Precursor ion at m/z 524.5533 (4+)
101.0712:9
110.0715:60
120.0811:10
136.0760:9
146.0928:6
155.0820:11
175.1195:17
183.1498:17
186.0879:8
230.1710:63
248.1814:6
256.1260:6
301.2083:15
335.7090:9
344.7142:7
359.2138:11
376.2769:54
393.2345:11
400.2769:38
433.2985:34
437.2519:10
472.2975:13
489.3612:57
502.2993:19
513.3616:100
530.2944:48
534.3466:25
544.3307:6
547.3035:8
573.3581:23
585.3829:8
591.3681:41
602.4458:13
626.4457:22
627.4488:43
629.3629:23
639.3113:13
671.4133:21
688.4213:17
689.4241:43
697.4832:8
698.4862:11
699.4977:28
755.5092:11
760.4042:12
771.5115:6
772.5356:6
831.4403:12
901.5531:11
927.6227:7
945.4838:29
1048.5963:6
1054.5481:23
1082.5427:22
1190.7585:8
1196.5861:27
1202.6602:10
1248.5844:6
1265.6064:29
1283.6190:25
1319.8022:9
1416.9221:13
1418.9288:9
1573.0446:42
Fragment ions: 230.1710 [whole tag], 110.0715 [imm(H)], 489.3612 [y2+], 376.2769 [y1+], 530.2944 [b2+], 1265.6064 [b9-H2O+], 945.4838 [b6+], 699.4977 [y4+], 1196.5861 [b8+], 1283.6190 [b9+], 629.3629 [b3+], 1054.5481 [a7+], 1082.5427 [b7+], 502.2993 [a2+], 602.4458 [y3+], 831.4403 [b5+], 760.4042 [b4+], 393.2345 [b1+], 136.0760 [imm(Y)]
Proposed peptide: [TMT6plex]-YHVMANHNSLPILK[TMT6plex]
How sure: 99%
Modified residues: a TMT 6/10/11-plex tag on the N-terminus and a TMT 6/10/11-plex tag on K14
Formula: C90[13C]8H157N23[15N]2O23S
Intensity explained: 43%
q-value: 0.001
Protein: Zinc finger protein 512 (ZNF512, Q96ME7)
Organism: Homo sapiens
Precursor neutral mass: 2094.184 Da
Residues whose order the peaks leave open: none

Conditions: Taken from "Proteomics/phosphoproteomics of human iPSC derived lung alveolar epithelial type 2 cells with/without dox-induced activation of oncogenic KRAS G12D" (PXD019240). The material is from Homo sapiens. Experimental condition: strain: iPSC line with NKX2-1 GFP and SFTPC tdTomato reporters; material: iPSC-derived alveolar epithelial type 2 cells; genotype: doxycycline-inducible KRAS G12D in AAVS1; extract: whole proteome; tmt mix: doxycycline vs vehicle. Protease: trypsin. Instrument used: Q Exactive HF-X. Fragment peaks have been charge-reduced to 1+ wherever their charge could be determined.